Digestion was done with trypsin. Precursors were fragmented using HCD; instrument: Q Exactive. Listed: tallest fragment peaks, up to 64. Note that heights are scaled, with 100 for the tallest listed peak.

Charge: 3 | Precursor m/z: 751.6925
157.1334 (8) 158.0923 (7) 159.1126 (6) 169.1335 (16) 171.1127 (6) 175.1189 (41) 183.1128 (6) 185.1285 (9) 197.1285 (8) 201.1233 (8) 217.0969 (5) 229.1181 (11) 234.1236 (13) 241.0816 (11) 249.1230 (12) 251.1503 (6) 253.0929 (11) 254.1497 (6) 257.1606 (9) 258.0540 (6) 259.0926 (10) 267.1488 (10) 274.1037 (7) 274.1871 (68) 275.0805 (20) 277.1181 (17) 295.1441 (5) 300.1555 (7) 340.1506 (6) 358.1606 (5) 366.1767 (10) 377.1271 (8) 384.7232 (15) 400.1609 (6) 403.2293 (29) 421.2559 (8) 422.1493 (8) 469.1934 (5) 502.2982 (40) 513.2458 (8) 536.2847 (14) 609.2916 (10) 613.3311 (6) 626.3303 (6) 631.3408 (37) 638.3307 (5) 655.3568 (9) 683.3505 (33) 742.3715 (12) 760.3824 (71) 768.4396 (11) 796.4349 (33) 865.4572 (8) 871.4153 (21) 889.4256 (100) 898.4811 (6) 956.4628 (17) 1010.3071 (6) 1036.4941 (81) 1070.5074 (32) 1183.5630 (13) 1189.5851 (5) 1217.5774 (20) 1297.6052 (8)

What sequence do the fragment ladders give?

Charge 3+ and m/z 751.6925 put the neutral mass of the precursor at 2252.056 Da.

y series, C-terminal end first, starting from the mass of water plus a proton (19.018):
y1 175.1189: +156.1011 = R
y2 274.1871: +99.0682 = V
y3 403.2293: +129.0422 = E
y4 502.2982: +99.0689 = V
y5 631.3408: +129.0426 = E
y6 760.3824: +129.0416 = E
y7 889.4256: +129.0432 = E
y8 1036.4941: +147.0685 = F
y9 1183.5630: +147.0689 = F
y10 1297.6052: +114.0422 = N
From the last y ion to the intact peptide (MH+): 955.46 = an unread stretch

We read the b series from the N-terminus, starting from a proton (1.007):
b2 171.1127: +170.1054 = a gap (could be A + V, or G + L/I, in either order)
b4 421.2559: +250.1432 = a gap (could be H + L/I, in either order)
b5 536.2847: +115.0288 = D
b6 683.3505: +147.0658 = F
b7 796.4349: +113.0844 = L/I
b8 956.4628: +160.0279 = C(+57.02)
b9 1070.5074: +114.0446 = N
b10 1217.5774: +147.0700 = F

The steps fix <170.1054><250.1432>DFLC(+57.02)NFFEEEVEVR, where a mass stands for residues that they leave open. L stands for leucine or isoleucine, which have the same mass.

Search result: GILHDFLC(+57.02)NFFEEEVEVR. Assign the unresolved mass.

170.1054 = GI (calculated 170.106)
250.1432 = LH (calculated 250.143)
Its calculated mass is 2252.057 Da, and the precursor gives 2252.056.

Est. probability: 99%
Identified fragments:
175.12: y1
274.19: y2
403.23: y3
502.30: y4
631.34: y5
760.38: y6
889.43: y7
1036.49: y8
1183.56: y9
1297.61: y10
171.11: b2
421.26: b4
536.28: b5
683.35: b6
796.43: b7
956.46: b8
1070.51: b9
1217.58: b10
609.29: b10++
158.09: y1-NH3
257.16: y2-NH3
613.33: y5-H2O
742.37: y6-H2O
871.42: y7-H2O
655.36: a6
768.44: a7
1189.59: a10
201.12: int EV-CO
229.12: int EV
241.08: int EE-H2O
249.12: int FE-CO
251.15: int LH
253.09: int HD
259.09: int EE
267.15: int FF-CO
275.08: int C(+57.02)N
277.12: int FE
295.14: int FF
340.15: int EEV-H2O
358.16: int EEV
366.18: int LHD
400.16: int HDF
422.15: int C(+57.02)NF
513.25: int LHDF